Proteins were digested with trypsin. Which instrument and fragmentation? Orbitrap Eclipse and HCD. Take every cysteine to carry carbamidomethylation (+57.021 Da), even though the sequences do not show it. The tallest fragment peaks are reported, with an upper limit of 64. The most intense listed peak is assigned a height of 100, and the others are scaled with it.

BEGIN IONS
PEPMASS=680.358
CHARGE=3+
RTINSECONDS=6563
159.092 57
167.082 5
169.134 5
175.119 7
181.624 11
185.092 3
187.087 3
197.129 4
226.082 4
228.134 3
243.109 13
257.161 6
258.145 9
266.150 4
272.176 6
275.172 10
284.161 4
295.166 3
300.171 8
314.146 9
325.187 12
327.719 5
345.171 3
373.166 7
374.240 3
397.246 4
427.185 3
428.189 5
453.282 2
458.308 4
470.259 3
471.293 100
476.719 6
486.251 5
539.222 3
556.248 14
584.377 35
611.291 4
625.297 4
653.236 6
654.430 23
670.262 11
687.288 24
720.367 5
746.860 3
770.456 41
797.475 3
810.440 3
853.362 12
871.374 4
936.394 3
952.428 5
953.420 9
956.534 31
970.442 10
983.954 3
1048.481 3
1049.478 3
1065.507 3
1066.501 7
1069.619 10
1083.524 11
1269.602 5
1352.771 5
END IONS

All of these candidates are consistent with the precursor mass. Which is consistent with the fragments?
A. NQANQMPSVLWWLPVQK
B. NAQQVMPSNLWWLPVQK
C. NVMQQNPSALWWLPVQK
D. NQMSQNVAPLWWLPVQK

A, peptide NQANQMPSVLWWLPVQK. Matching b and y ions: 17 for A, 11 for B, 10 for C and 11 for D.

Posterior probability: 0.99
Fragment ions: 159.092: immonium W | 167.082: int PS-H2O | 169.134: int PV-CO | 185.092: int PS | 197.129: int PV | 226.082: b2-NH3 | 228.134: int VQ | 243.109: b2 | 257.161: y2-H2O | 258.145: y2-NH3 | 266.150: int PSV-H2O | 272.176: int LW-CO | 275.172: y2 | 284.161: int PSV | 300.171: int LW | 314.146: b3 | 325.187: int PVQ | 345.171: int WW-CO | 373.166: int WW | 374.240: y3 | 397.246: int PSVL | 428.189: b4 | 453.282: y4-H2O | 470.259: y7-NH3 2+ | 471.293: y4 | 486.251: int LWW | 539.222: b5-NH3 | 556.248: b5 | 584.377: y5 | 670.262: b6-NH3 | 687.288: b6 | 770.456: y6 | 853.362: b8-H2O | 871.374: b8 | 952.428: b9-H2O | 953.420: b9-NH3 | 956.534: y7 | 970.442: b9 | 1065.507: b10-H2O | 1066.501: b10-NH3 | 1069.619: y8 | 1083.524: b10 | 1269.602: b11 | 1352.771: y11